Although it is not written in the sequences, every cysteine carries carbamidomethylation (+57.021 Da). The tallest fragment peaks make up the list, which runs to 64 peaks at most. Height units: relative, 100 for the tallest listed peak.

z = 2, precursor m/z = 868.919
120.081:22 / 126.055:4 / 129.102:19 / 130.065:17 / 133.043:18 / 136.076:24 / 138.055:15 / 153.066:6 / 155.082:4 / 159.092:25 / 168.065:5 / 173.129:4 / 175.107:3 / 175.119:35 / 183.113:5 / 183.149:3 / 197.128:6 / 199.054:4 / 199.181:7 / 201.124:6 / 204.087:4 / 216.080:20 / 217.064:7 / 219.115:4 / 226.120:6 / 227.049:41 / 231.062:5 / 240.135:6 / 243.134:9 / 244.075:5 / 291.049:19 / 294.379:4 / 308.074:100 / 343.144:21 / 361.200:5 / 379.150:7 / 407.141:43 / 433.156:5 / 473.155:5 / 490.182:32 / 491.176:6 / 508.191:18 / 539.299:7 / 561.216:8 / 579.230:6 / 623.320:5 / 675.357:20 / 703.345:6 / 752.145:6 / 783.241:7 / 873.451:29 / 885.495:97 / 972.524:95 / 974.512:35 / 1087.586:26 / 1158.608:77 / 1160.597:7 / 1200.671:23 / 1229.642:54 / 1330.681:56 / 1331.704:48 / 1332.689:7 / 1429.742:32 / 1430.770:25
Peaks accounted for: a(1) 133.043, imm(W) 159.092, internal VT-CO 173.129, y(1) 175.119, internal VT-H2O 183.113, internal VT 201.124, b(2)-CH4SO 244.075, b(2) 308.074, b(3)-CH4SO 343.144, y(2) 361.200, a(3) 379.150, b(3) 407.141, b(4)-H2O 490.182, b(4) 508.191, b(5)-H2O 561.216, b(5) 579.230, y(6) 675.357, y(8) 885.495, y(9) 972.524, y(10) 1158.608, y(11) 1229.642, y(12) 1330.681, y(13) 1429.742
Peptide matches:
1) CM[+15.9949]VTAWSPIGGSLWR, 99%
Calculated monoisotopic mass: 1735.8174 Da
Explained intensity: 60%
Bond coverage: 9 of 14
Species: Mus musculus
Observed mass: 1735.823 Da
Order taken from the database: C1-M2, P8-I9, G10-L13

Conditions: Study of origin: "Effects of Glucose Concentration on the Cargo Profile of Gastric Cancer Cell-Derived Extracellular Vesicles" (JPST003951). Sampled organism(s): Mus musculus. The study asks how glucose availability shapes the cargo of extracellular vesicles released by gastric cancer cells. GAN-KP mouse gastric cancer cells were cultured in normal glucose, high glucose or long-term high glucose (a model of chronic diabetes), and EVs from the conditioned media were profiled by proteomics and transcriptomics. The sample: strain: GAN-KP gastric cancer cells; material: extracellular vesicles from conditioned medium. Digest: trypsin. Instrument of acquisition: Q Exactive.